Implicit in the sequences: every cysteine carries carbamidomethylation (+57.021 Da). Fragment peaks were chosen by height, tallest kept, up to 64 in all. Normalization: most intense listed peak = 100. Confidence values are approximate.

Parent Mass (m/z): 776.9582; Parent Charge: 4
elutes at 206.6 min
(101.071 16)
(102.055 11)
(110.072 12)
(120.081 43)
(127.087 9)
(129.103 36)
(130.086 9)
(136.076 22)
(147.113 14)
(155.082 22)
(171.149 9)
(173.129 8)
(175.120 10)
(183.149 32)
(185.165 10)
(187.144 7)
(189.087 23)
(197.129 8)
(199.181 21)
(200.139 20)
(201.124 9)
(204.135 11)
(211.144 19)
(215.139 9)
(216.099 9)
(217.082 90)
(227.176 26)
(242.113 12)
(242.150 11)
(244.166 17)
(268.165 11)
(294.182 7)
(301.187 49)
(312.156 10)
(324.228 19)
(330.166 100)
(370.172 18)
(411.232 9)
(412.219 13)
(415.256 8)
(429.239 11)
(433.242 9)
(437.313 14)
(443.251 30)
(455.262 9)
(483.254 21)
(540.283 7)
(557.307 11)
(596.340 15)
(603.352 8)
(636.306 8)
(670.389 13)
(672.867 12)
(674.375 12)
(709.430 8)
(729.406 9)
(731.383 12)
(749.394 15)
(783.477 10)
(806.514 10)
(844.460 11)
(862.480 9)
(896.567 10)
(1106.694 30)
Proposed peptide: SELLVPGSQLILGPHESKIPILLIQQPGK (strong, 90%)
Modifications: none
Molecular formula: C143H242N36O40
Explained intensity: 70%
Bonds covered: 10 of 28
Source protein: Ribonucleases P/MRP protein subunit POP1 (POP1, Q99575)
Species: Homo sapiens
Neutral mass: 3103.804 Da
Stretches of unproven order: S1-E2, V5-I19, P20-L22
Interpreted peaks:
  147.113 y1
  204.135 y2
  301.187 y3
  557.307 y5
  670.389 y6
  783.477 y7
  1106.694 y10
  217.082 b2
  330.166 b3
  443.251 b4
  129.103 y1-H2O
  130.086 y1-NH3
  412.219 y4-NH3
  540.283 y5-NH3
  312.156 b3-H2O
  189.087 a2
  415.256 a4
  127.087 internal PG-CO
  155.082 internal PG
  183.149 internal IP-CO
  197.129 internal VP
  199.181 internal LL-CO
  211.144 internal IP
  216.099 internal SQ
  227.176 internal LL
  242.113 internal PGS
  242.150 internal QL
  268.165 internal LGP
  324.228 internal IPI
  370.172 internal PGSQ
  437.313 internal IPIL
  483.254 internal PGSQL
  596.340 internal PGSQLI
  101.071 immonium Q
  102.055 immonium E
  110.072 immonium H

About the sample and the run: The sample was sourced from Homo sapiens. Experimental condition: material: peripheral blood mononuclear cells; treatment: inflammatory stimulation; extract: nuclear proteins; method: Q Exactive LC-MS/MS. The proteins had been digested by trypsin. Method used for fragmentation: HCD.